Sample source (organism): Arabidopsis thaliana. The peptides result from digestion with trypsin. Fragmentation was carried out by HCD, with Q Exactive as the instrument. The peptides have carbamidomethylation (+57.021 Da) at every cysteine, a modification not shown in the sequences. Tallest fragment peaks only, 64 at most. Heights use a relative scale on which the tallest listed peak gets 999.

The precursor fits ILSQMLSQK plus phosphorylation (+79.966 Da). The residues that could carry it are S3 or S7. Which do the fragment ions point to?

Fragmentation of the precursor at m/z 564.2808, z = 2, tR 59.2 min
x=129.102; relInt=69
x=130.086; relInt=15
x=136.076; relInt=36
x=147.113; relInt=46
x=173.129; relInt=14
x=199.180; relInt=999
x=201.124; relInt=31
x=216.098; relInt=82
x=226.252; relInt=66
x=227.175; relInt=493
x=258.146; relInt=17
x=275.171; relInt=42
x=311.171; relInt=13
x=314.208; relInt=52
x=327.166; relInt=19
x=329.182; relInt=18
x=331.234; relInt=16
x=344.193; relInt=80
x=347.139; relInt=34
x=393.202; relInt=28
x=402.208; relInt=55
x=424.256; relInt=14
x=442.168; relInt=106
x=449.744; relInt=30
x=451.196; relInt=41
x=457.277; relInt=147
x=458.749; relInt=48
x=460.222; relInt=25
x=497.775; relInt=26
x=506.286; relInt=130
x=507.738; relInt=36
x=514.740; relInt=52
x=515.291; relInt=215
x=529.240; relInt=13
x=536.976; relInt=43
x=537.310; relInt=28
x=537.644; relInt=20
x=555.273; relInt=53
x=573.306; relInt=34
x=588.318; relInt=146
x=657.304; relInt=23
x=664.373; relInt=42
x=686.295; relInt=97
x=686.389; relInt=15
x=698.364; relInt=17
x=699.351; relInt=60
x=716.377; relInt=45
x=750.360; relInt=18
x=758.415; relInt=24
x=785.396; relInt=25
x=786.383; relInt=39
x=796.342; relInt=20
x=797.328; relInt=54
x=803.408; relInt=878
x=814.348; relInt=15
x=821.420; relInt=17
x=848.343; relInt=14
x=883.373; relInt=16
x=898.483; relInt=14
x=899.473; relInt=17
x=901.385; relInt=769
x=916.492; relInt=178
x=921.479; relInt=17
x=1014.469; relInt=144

Position of the modification: S7. Written out: ILSQMLS(+79.97)QK. Placement on S7 fits b3 at 314.208, y3 at 442.168 and y5 at 686.295; placement on S3 does not.

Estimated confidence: firm, 99%
Matched peaks: 147.11 (y1), 275.17 (y2), 442.17 (y3), 686.30 (y5), 814.35 (y6), 901.39 (y7), 451.20 (y7++), 1014.47 (y8), 507.74 (y8++), 227.18 (b2), 314.21 (b3), 573.31 (b5), 686.39 (b6), 129.10 (y1-H2O), 130.09 (y1-NH3), 258.15 (y2-NH3), 344.19 (y3-H3PO4), 457.28 (y4-H3PO4), 588.32 (y5-H3PO4), 716.38 (y6-H3PO4), 796.34 (y6-H2O), 797.33 (y6-NH3), 803.41 (y7-H3PO4), 883.37 (y7-H2O), 402.21 (y7-H3PO4++), 916.49 (y8-H3PO4), 458.75 (y8-H3PO4++), 424.26 (b4-H2O), 199.18 (a2), 515.29 (precursor-H3PO4++), 555.27 (precursor-H2O++), 173.13 (internal-LS-CO), 201.12 (internal-LS), 216.10 (internal-SQ), 311.17 (internal-LSQ-H2O), 329.18 (internal-LSQ), 347.14 (internal-SQM), 460.22 (internal-LSQM)